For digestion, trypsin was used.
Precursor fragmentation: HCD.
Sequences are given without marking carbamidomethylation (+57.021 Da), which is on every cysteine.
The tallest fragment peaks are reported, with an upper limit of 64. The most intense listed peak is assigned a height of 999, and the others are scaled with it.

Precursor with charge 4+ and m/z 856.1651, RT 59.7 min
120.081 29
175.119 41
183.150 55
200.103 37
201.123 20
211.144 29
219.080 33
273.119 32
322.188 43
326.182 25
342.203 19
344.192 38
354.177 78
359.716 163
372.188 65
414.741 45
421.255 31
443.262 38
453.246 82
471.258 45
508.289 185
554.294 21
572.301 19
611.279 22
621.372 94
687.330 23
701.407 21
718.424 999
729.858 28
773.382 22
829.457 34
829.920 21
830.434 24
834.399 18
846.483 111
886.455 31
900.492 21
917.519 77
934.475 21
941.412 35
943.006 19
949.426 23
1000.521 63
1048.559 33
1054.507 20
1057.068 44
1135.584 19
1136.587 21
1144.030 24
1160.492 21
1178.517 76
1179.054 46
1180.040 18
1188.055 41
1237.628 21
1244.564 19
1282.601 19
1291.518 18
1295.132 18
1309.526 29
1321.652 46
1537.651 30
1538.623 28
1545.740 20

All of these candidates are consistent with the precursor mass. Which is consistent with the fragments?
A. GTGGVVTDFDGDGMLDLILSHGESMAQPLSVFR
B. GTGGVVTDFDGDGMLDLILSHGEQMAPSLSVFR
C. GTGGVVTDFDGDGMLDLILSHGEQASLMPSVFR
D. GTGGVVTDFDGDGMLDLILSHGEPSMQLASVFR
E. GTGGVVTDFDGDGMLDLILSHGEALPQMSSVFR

Selected: A, GTGGVVTDFDGDGMLDLILSHGESMAQPLSVFR. Matched b and y ions: 30 for A, 26 for B, 25 for C, 25 for D and 25 for E.

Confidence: 99%
Fragment assignments:
y1+: 175.119
y2+: 322.188
y3+: 421.255
y4+: 508.289
y5+: 621.372
y6+: 718.424
y6++: 359.716
y7+: 846.483
y8+: 917.519
y9+: 1048.559
y10+: 1135.584
y12+: 1321.652
y13++: 729.858
y14+: 1545.740
y14++: 773.382
y15++: 829.920
y16++: 886.455
y17++: 943.006
y18++: 1000.521
y19++: 1057.068
b4+: 273.119
b5+: 372.188
b6+: 471.258
b7+: 572.301
b8+: 687.330
b9+: 834.399
b10+: 949.426
b14+: 1309.526
b16+: 1537.651
b23++: 1144.030
y6-NH3+: 701.407
y7-NH3+: 829.457
y7-H2O++: 414.741
y8-NH3+: 900.492
b5-H2O+: 354.177
b6-H2O+: 453.246
b7-H2O+: 554.294
b13-H2O+: 1160.492
b14-H2O+: 1291.518
a5+: 344.192
a6+: 443.262
int PL-CO: 183.150
int AQ: 200.103
int VT: 201.123
int PL: 211.144
int SM: 219.080
int LDL: 342.203
immonium F: 120.081
y10+ isotope: 1136.587